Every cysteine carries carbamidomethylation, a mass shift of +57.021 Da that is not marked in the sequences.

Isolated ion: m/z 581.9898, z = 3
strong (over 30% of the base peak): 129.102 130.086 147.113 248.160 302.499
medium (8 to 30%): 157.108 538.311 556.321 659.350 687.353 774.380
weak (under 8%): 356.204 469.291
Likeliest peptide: RQAISMSINRPEITK, very strong
Mods: none | Molecular formula: C73H130N24O23S | Mass error: +0.8 ppm | Explained intensity: 85% | Cleavages seen: 7 of 14 | Measured neutral mass: 1742.948 Da | Order not shown by the fragments: R1-A3, I8-I13
Labelled peaks:
* 147.113 = y1
* 248.160 = y2
* 356.204 = b3
* 469.291 = b4
* 556.321 = b5
* 687.353 = b6
* 774.380 = b7
* 129.102 = y1-H2O
* 130.086 = y1-NH3
* 538.311 = b5-H2O

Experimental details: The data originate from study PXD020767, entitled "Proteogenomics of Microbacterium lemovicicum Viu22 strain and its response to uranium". The sample is from Microbacterium sp. LEw-1055. Recorded for this sample: strain: Viu22. Proteolysis: trypsin. Source instrument: Q Exactive HF.